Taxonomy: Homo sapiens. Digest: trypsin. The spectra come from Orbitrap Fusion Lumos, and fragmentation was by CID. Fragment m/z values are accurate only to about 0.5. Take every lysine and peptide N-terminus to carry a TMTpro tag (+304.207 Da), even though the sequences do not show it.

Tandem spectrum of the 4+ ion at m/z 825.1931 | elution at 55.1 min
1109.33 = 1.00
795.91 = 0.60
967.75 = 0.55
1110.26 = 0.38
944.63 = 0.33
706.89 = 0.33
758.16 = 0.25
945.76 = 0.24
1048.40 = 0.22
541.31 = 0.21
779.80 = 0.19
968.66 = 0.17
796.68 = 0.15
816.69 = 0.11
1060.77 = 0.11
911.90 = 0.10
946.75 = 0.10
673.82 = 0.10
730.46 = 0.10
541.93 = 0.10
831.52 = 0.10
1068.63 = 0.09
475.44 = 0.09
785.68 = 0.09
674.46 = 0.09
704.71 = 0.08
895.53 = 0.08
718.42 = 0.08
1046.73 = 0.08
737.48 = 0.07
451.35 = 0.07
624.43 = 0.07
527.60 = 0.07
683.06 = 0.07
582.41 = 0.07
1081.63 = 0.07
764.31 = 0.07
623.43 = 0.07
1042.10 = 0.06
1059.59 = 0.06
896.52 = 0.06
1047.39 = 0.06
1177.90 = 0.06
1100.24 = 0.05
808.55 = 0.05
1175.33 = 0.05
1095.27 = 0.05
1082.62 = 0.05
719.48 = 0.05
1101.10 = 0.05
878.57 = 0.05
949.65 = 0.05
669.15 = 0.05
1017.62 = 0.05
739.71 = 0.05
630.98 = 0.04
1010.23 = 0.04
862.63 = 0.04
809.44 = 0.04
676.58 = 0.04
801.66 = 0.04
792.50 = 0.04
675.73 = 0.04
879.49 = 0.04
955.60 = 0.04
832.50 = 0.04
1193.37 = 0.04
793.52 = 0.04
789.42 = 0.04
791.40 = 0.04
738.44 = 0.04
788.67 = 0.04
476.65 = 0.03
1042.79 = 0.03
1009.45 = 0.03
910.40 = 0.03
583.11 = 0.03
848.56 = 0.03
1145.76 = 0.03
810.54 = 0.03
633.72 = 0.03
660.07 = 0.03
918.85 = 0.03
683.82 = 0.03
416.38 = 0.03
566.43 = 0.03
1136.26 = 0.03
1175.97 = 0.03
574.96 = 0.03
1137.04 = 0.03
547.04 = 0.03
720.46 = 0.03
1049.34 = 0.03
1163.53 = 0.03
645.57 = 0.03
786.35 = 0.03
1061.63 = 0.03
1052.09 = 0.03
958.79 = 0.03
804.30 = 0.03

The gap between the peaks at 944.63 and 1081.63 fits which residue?
gap=137.00; residue=histidine (H); residue mass=137.06

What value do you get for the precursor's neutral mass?
From (m/z − 1.00728) × 4 we get 3296.743 Da.

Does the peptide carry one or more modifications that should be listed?
Nope.

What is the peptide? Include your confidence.
EIGNLLHPSVPISNDEDVDNKVER 99%

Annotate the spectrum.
{"y5²⁺": 475.44, "b7²⁺": 541.31, "y9²⁺": 704.71, "b4": 718.42, "b4 iso1": 719.48, "y18³⁺": 785.68, "b5 or b13²⁺": 831.52, "b6": 944.63, "b6 iso1": 945.76, "y5": 949.65, "y14²⁺": 967.75, "y16²⁺": 1060.77, "b7": 1081.63, "b7 iso1": 1082.62, "y17²⁺": 1109.33}

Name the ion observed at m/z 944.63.
Identity of m/z 944.63: b6 - the first 6 residues (EIGNLL), charge 1+.

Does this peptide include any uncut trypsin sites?
Yes, 1: after K21.

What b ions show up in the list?
b4, b6 and b7.

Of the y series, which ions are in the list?
y5, y9, y14, y16, y17 and y18.